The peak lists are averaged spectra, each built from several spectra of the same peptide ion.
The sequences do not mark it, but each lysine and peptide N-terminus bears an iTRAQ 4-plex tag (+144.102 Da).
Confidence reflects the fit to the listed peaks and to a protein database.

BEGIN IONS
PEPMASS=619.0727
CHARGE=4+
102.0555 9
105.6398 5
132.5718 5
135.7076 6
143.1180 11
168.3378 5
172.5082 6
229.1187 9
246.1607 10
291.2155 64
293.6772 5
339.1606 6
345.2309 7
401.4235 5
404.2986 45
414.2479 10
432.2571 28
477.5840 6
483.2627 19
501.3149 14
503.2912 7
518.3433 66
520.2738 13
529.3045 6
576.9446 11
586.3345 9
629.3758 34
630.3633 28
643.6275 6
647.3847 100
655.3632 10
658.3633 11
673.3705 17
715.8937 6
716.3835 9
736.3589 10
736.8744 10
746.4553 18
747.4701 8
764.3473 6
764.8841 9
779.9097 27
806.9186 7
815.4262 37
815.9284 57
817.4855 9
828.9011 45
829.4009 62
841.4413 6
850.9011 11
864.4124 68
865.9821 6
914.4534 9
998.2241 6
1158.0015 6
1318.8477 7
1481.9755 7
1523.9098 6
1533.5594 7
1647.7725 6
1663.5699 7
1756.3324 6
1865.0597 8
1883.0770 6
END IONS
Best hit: TVSPGSVS[Phospho]PIHGQGQAVENLK - very strong, 98%
Calculated mass: 2472.2617 Da; Explained intensity: 77%; Protein match: Intersectin-2 (Itsn2, Q9Z0R6); Residues whose order the peaks leave open: V7-Q13
Peak labels:
647.3847 y4+
864.4124 b16++
518.3433 y3+
291.2155 y1+
829.4009 b15++ M+1
815.9284 b16-H3PO4++ M+1
828.9011 b15++
404.2986 y2+
815.4262 b16-H3PO4++
629.3758 y4-H2O+
432.2571 b3+
630.3633 y4-NH3+
779.9097 b15-H3PO4++
746.4553 y5+
673.3705 b6+
501.3149 y3-NH3+
736.3589 b13++
414.2479 b3-H2O+
655.3632 b6-H2O+
246.1607 b1+
102.0555 immonium E
716.3835 b14-H3PO4++ M+1
586.3345 b5+
764.8841 b14++
817.4855 y6+
229.1187 int. VE
747.4701 y5+ M+1
345.2309 b2+
841.4413 b8-H3PO4+
715.8937 b14-H3PO4++
529.3045 b4+

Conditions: The biological source of the sample is Mus musculus. Fragmentation mode: HCD.